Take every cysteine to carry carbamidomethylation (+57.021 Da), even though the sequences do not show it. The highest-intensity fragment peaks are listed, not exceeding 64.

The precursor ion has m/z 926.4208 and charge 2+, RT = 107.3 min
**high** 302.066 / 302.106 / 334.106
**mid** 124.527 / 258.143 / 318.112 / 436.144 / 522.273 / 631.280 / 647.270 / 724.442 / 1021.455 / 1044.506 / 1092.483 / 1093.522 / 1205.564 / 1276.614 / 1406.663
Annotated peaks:
1021.455	y9
1092.483	y10 +A
1205.564	y11 +I
1276.614	y12 +A
334.106	b3 +DAM[Oxidation]
647.270	b6 +IEA
258.143	y2-H2O
Best candidate: DAM[Oxidation]IEAIADVDEGVMEK
Confidence: 90%
Calculated mass: 1850.8278 Da; Mass error: -0.4 ppm; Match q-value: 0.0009; Protein: Elongation factor G (fusA, A0A3Q8C8L0); Species: Liquorilactobacillus hordei; Observed mass: 1850.827 Da

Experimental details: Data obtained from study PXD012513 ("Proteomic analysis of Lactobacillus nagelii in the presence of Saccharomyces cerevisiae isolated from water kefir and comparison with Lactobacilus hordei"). Sample conditions: organism: Liquorilactobacillus hordei; strain: TMW 1.1822; material: whole culture cells; treatment: none (single culture); time: 10 hour; medium: water kefir medium. The peptides come from proteins digested with trypsin. Mass spectrometer Q Exactive HF, fragmentation HCD.